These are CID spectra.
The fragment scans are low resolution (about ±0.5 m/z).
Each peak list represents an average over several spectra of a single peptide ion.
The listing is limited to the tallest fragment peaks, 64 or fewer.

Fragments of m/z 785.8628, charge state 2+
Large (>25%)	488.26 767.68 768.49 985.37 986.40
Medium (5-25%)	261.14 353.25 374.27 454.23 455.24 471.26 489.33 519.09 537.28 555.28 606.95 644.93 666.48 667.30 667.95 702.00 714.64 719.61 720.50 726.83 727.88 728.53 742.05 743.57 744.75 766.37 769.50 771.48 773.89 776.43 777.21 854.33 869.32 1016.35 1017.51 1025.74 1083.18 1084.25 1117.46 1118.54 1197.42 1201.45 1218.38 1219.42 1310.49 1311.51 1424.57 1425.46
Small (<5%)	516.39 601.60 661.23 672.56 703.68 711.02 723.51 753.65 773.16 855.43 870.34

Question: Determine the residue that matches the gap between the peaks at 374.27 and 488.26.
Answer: The observed gap, 113.99, agrees with the residue mass of asparagine (N), 114.04.

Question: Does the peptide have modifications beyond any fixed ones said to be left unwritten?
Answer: Yes, it is modified: cyclisation to pyroglutamate on Q1, oxidation on M6 and phosphorylation on S7.

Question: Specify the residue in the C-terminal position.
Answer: Lysine, symbol K.

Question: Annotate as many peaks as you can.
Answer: 261.14 = y2; 353.25 = b3; 374.27 = y3; 454.23 = b4; 471.26 = y4-NH3; 488.26 = y4; 489.33 = y4 isotope; 537.28 = b5-H2O; 555.28 = b5; 666.48 = y11(2+); 771.48 = y7-H3PO4; 869.32 = b7 or y7; 985.37 = b9-H3PO4; 986.40 = b9-H3PO4 isotope; 1016.35 = y8; 1117.46 = y9; 1118.54 = y9 isotope; 1197.42 = b10; 1201.45 = y10-NH3; 1218.38 = y10; 1219.42 = y10 isotope; 1310.49 = b11; 1311.51 = b11 isotope; 1424.57 = b12; 1425.46 = b12 isotope

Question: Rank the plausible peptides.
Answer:
1. Q[-17.0265]QITTM[+15.9949]S[+79.9663]TINLNK	85%
2. Q[-17.0265]QITTM[+15.9949]ST[+79.9663]INLNK	15%

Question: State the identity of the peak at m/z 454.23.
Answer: Peak m/z 454.23 -> b4: the first 4 residues (QQIT), charge 1+.

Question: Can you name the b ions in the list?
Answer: b3, b4, b5, b10, b11 and b12.